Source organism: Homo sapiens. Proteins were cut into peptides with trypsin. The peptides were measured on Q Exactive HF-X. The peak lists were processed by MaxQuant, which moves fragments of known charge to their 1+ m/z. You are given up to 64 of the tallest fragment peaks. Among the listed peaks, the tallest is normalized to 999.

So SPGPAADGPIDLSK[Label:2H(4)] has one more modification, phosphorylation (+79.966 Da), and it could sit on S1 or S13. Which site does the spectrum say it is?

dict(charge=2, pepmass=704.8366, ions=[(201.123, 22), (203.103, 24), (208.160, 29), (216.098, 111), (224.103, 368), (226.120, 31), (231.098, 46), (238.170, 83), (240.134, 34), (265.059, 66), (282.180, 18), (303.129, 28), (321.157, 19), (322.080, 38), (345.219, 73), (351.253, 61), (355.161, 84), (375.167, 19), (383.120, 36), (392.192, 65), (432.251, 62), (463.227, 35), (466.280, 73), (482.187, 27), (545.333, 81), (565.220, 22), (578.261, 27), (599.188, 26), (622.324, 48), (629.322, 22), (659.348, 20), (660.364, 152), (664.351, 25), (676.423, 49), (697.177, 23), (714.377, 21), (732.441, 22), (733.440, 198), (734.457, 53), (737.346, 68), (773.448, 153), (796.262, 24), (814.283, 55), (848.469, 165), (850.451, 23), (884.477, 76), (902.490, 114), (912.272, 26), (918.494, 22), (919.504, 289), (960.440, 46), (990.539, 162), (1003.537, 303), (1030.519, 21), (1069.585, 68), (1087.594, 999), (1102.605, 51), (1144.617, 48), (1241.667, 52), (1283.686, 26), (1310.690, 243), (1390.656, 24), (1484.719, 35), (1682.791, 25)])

y7 at 733.440, y9 at 919.504 and y11 at 1087.594 can be matched with the modification on S1, but not with it on S13. S1 is the modified position, so the peptide reads S[Phospho]PGPAADGPIDLSK[Label:2H(4)].

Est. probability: 0.99
Interpreted peaks: y2 238.170, y3 351.253, y4 466.280, y6 676.423, y7 733.440, y8 848.469, y9 919.504, y10 990.539, y11 1087.594, y12 1144.617, y13 1241.667, b2 265.059, b3 322.080, y11-H2O 1069.585, b3-H3PO4 224.103, b4-H3PO4 321.157, b5-H3PO4 392.192, b6-H3PO4 463.227, b7-H3PO4 578.261, b11-H3PO4 960.440, int LS 201.123, int GPA 226.120, int PAA 240.134, int PAAD 355.161